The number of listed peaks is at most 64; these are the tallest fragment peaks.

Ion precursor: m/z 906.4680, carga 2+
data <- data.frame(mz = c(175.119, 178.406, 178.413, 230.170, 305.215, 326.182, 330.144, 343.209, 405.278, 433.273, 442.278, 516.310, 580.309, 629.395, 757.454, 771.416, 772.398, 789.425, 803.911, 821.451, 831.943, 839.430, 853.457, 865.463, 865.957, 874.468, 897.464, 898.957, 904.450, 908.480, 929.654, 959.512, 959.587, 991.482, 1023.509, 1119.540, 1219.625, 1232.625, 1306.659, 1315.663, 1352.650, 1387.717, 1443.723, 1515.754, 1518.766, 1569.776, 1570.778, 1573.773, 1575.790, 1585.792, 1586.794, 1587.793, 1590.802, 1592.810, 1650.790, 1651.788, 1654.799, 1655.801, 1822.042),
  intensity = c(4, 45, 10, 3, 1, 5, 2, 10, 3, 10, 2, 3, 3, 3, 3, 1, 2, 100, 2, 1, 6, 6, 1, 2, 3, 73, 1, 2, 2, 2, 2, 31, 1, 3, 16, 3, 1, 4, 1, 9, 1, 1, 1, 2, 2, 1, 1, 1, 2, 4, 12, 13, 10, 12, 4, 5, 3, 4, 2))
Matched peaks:
m/z 175.119: y1
m/z 305.215: tag ion
m/z 326.182: y3-NH3
m/z 343.209: y3
m/z 405.278: a1
m/z 433.273: b1
m/z 442.278: y4
m/z 516.310: b2-CH4SO
m/z 580.309: b2
m/z 629.395: b3-CH4SO
m/z 757.454: b4-CH4SO
m/z 771.416: y7-H2O
m/z 772.398: y7-NH3
m/z 789.425: y7
m/z 821.451: b4
m/z 874.468: precursor-CH4SO(2+)
m/z 897.464: precursor-H2O(2+)
m/z 904.450: y8
m/z 908.480: b5
m/z 959.512: b6-CH4SO
m/z 991.482: y9
m/z 1023.509: b6
m/z 1119.540: y10
m/z 1219.625: b8-CH4SO
m/z 1232.625: y11
m/z 1306.659: b9-CH4SO
m/z 1315.663: y12-CH4SO
m/z 1352.650: b9-H2O
Interpretation: (+304.21)-QM(+15.99)LQSDPYSVPAR
Reliability: 99%
Modifications: a TMTpro tag on the N-terminus and oxidation on M2; Elemental formula: C72[13C]7H127N19[15N]2O25S; Matched intensity: 64%; Bonds covered: 9 of 12; Measured neutral mass: 1810.921 Da

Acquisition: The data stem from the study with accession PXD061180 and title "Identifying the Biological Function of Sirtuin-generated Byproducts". The sample material stems from Homo sapiens. Sample conditions: strain: HCT116; material: cell lysate; extract: soluble fraction after 48-58 °C heat gradient; multiplexed treatments: water control, O-acetyl-ADP-ribose, ADP-ribose, nicotinamide, NAD, AMP (1 mM each). The enzyme used for digestion was trypsin. Fragmentation by HCD; spectra measured on Orbitrap Fusion Lumos.